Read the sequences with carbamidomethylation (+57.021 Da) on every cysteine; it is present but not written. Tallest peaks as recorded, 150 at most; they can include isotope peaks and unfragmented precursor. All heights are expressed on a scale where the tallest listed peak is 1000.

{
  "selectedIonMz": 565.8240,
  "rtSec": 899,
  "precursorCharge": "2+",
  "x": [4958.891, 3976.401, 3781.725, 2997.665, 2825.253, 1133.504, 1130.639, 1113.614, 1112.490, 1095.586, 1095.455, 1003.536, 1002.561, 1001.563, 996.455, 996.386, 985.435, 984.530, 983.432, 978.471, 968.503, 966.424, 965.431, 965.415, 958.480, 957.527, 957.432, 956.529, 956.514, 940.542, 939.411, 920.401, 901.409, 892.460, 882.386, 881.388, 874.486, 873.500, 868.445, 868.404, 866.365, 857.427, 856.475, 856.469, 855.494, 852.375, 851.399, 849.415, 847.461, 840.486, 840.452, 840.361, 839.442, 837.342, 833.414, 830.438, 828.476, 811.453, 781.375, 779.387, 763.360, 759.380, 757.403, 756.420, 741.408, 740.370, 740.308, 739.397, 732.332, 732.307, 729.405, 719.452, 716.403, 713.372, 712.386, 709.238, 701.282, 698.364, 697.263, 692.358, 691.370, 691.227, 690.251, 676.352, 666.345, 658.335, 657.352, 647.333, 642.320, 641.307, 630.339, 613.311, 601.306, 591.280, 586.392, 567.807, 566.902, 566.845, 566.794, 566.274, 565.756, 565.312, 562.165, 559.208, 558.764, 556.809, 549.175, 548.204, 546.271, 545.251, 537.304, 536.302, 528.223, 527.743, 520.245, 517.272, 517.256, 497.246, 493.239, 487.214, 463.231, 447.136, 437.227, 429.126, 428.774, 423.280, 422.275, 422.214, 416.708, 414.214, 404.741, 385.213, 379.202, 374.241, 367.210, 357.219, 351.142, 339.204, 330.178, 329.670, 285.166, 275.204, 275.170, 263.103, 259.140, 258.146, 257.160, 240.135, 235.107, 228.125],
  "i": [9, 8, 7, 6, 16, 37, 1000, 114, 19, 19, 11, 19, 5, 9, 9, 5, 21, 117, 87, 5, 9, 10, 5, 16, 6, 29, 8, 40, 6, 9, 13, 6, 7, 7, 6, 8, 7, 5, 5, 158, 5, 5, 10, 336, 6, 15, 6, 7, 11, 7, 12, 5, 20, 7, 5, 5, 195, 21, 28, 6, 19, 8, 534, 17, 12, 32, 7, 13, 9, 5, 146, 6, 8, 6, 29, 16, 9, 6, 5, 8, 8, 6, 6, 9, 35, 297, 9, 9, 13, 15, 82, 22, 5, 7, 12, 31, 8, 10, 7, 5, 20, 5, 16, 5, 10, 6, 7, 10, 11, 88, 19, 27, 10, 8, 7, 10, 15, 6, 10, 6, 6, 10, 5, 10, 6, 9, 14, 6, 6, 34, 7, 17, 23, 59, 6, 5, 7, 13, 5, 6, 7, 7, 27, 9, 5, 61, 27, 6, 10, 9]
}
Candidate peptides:
#1 RQEMLVVQK [99%]
Molecular formula: C48H87N15O14S | Mass error: +5.0 ppm | Share of listed intensity explained: 67% | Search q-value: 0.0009
Peaks accounted for:
257.16  y2-H2O
258.15  y2-NH3
275.17  y2
285.17  b2
329.67  b5²⁺
374.24  y3
379.20  b6²⁺
414.21  b3
517.26  a4
528.22  b4-NH3
545.25  b4
556.81  precursor-H2O²⁺
586.39  y5
630.34  a5
641.31  b5-NH3
658.34  b5
729.41  a6
739.40  b6-H2O
740.37  b6-NH3
757.40  b6
828.48  a7
839.44  b7-NH3
840.45  b7-NH3 M+1
856.47  b7
956.53  y8-H2O
957.53  y8-H2O M+1
984.53  b8
1130.64  precursor

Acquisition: The biological source of the sample is Adineta vaga. Sample details: material: whole animal soluble protein extract. Enzyme used for proteolysis: trypsin. Data acquired on timsTOF Pro.